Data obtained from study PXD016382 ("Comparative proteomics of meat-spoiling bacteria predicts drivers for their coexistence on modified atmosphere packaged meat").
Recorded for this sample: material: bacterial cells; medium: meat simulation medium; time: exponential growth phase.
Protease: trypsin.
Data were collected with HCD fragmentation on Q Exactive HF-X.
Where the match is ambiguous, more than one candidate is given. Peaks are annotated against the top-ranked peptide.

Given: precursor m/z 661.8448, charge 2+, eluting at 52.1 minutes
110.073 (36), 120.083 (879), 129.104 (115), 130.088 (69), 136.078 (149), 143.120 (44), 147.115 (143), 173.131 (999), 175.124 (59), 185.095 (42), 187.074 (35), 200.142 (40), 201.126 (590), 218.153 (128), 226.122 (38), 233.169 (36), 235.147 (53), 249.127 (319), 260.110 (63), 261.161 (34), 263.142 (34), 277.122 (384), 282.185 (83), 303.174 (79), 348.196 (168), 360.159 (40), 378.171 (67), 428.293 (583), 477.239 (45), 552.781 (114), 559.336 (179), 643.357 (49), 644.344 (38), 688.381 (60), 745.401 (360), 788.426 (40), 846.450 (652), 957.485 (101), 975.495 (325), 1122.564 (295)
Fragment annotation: 147.115 -> y1 | 218.153 -> y2 | 428.293 -> y4 | 559.336 -> y5 | 688.381 -> y6 | 745.401 -> y7 | 846.450 -> y8 | 975.495 -> y9 | 1122.564 -> y10 | 201.126 -> b2 | 348.196 -> b3 | 477.239 -> b4 | 129.104 -> y1-18 | 130.088 -> y1-17 | 200.142 -> y2-18 | 957.485 -> y9-18 | 552.781 -> y10-18^2 | 173.131 -> a2 | 187.074 -> int(GE) | 233.169 -> int(LF-28) | 249.127 -> int(FE-28) | 261.161 -> int(LF) | 277.122 -> int(FE) | 282.185 -> int(PLA) | 360.159 -> int(FET-18) | 378.171 -> int(FET) | 120.083 -> immonium F
Shortlist:
- SLFETGEMPLAK (secure, 99%)
Theoretical neutral mass: 1321.6588 Da; Mass error: +12.3 ppm; Intensity explained: 90%; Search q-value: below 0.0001; From protein: ATP-dependent zinc metalloprotease FtsH (ftsH, A0A4R9CGJ7)